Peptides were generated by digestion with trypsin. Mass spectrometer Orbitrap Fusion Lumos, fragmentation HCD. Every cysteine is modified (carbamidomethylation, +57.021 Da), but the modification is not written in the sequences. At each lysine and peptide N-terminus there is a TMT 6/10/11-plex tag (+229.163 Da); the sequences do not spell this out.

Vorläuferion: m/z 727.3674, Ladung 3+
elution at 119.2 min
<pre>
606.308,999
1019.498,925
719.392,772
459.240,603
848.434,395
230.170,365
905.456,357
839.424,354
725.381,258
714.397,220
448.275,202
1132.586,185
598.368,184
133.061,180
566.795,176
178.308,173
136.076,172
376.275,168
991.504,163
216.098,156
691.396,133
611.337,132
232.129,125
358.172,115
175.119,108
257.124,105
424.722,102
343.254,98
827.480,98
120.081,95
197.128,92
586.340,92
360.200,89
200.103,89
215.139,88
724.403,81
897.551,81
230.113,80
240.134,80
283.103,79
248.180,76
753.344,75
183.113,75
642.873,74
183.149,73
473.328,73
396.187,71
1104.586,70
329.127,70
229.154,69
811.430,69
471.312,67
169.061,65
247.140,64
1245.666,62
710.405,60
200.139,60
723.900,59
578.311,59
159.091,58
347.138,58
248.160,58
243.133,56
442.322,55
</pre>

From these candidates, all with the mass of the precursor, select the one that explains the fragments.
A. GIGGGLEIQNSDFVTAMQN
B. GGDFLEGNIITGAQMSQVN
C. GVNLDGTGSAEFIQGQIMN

B. Compare the matched b and y ions: 1 for A, 10 for B and 1 for C.

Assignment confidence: 99%
Fragment ions:
120.081  imm. F
133.061  y1
197.128  int. IT-H2O
200.103  int. AQ
215.139  int. IT
216.098  int. SQ
230.113  int. TGA
230.170  intact tag
232.129  y2
243.133  int. LE
257.124  int. GAQ
329.127  int. QMS-H2O
347.138  int. QMS
358.172  int. TGAQ
459.240  b3
578.311  a4
606.308  b4
691.396  a5
719.392  b5
848.434  b6
905.456  b7
991.504  a8
1019.498  b8
1104.586  a9
1132.586  b9
1245.666  b10